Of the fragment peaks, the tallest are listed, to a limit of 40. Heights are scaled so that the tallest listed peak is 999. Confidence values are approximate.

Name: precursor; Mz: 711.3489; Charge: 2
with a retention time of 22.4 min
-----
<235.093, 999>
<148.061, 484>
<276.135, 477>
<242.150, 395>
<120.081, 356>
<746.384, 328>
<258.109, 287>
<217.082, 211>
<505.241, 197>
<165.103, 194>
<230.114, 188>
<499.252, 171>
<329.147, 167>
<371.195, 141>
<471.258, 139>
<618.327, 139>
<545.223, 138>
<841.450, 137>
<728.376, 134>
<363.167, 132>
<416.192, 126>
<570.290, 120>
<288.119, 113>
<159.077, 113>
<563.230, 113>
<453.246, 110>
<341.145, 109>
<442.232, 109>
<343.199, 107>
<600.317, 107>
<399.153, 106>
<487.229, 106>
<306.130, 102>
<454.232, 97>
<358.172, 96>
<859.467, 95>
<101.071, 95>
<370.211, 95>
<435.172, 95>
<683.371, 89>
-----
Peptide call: FQSAAIGALQEASE
Certainty: 0.99
Modified residues: none; Precursor error: -0.1 ppm; Bonds covered: 10 of 13; Neutral mass: 1420.683 Da; Specificity: one end was not made by the enzyme; Residues the ladder does not order: F1-Q2, G7-A8
Fragment annotation: y2 (235.093) | y1 (148.061) | b2 (276.135) | int. LQ (242.150) | imm(F) (120.081) | b8 (746.384) | int. QE (258.109) | y2-H2O (217.082) | b5 (505.241) | int. SAA (230.114) | int. QEA (329.147) | int. LQE (371.195) | b6 (618.327) | y5-H2O (545.223) | b8-H2O (728.376) | b3 (363.167) | b4-H2O (416.192) | y3-H2O (288.119) | int. SA (159.077) | y5 (563.230) | int. ALQE (442.232) | int. SAAI (343.199) | b6-H2O (600.317) | b5-H2O (487.229) | y3 (306.130) | int. QSAA (358.172) | b9 (859.467) | imm(Q) (101.071) | int. GALQ (370.211) | y4 (435.172)

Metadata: The sample material stems from Homo sapiens. The study assesses protamine isoforms and post-translational modifications in human sperm to find how they differ in infertile men with reduced sperm motility or low sperm count. Sperm from fertile normozoospermic men, infertile asthenozoospermic men and infertile oligoasthenoteratozoospermic men were analysed by top-down and bottom-up LC-MS. These bottom-up runs digest gel-isolated protamine bands with trypsin, chymotrypsin or elastase. Sample conditions: material: sperm; extract: acid-extracted protamines, gel bands of protamine 1 and 2. Protease used: trypsin. Acquired on Orbitrap Fusion Lumos.